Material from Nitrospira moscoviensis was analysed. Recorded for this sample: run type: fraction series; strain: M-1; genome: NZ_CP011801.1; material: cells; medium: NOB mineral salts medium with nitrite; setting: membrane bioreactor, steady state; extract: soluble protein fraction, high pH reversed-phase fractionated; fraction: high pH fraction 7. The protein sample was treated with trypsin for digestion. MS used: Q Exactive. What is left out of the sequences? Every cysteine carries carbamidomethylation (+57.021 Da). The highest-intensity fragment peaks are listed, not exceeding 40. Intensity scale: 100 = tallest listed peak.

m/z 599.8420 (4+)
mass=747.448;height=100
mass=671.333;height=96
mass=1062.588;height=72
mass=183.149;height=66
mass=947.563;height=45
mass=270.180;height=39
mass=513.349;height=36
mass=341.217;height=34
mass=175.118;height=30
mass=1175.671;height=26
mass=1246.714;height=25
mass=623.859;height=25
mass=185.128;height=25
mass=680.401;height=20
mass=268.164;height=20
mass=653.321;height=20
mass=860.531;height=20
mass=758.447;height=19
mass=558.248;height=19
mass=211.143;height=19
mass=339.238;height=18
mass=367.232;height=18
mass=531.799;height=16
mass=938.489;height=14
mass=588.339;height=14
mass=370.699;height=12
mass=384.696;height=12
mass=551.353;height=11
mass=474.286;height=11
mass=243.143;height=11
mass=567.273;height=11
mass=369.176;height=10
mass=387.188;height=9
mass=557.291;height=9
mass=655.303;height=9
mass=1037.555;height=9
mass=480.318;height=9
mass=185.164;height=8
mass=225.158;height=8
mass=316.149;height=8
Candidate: NKEEGLPIGVIAIDSIFSPIKR
Certainty: firm, 99%
Modifications: none
Formula: C109H182N28O32
Precursor error: -3.6 ppm
Bond coverage: 15 of 21
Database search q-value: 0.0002
Organism: Nitrospira moscoviensis
Measured neutral mass: 2395.339 Da
Residues whose order the peaks leave open: N1-K2, E3-G5, F17-S18, P19-K21
Fragment ions:
175.118  y1
183.149  int LP-CO
185.128  int IA
211.143  int LP
243.143  b2
268.164  int GLP
270.180  int IGV
316.149  int IDS
339.238  int PIK
341.217  int GVIA
367.232  int PIGV
369.176  int KEE-H2O
384.696  b7++
387.188  int KEE
474.286  y8++
480.318  int PIGVI
513.349  y4
531.799  y9++
551.353  int PIGVIA
558.248  b5
588.339  y10++
623.859  y11++
653.321  b6-H2O
671.333  b6
680.401  y12++
747.448  y6
758.447  y14++
860.531  y7
938.489  b9
947.563  y8
1037.555  b10
1062.588  y9
1175.671  y10
1246.714  y11